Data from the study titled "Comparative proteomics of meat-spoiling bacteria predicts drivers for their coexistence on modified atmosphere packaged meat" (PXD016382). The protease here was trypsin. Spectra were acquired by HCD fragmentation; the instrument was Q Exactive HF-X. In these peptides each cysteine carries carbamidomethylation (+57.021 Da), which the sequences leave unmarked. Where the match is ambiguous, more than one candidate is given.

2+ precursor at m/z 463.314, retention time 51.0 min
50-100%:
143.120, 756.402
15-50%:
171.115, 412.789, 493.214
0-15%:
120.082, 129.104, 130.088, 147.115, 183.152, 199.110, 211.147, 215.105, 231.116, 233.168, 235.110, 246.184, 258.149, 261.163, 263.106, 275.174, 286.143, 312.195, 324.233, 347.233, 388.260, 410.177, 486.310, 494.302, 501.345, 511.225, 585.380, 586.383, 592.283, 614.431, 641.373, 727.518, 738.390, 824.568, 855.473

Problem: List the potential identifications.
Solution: TPLLLLQK (near certain, 99%)

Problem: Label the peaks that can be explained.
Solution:
- y(1) +K, 147.115
- y(2) +Q, 275.174
- y(3) +L, 388.260
- y(4) +L, 501.345
- y(5) +L, 614.431
- y(6) +L, 727.518
- y(7) +P, 824.568
- y(7)++, 412.789
- b(2) +TP, 199.110
- b(3) +L, 312.195
- y(1)-H2O, 129.104
- y(1)-NH3, 130.088
- y(2)-NH3, 258.149
- a(2), 171.115
- PLL internal, 324.233
Likely co-fragmented peptide: AVDFFTVK, charge 2, m/z 463.76; its peaks: y(2) 246.184, b(3) 286.143, y(3) 347.233, y(4) 494.302, y(5) 641.373, y(6) 756.402, y(7) 855.473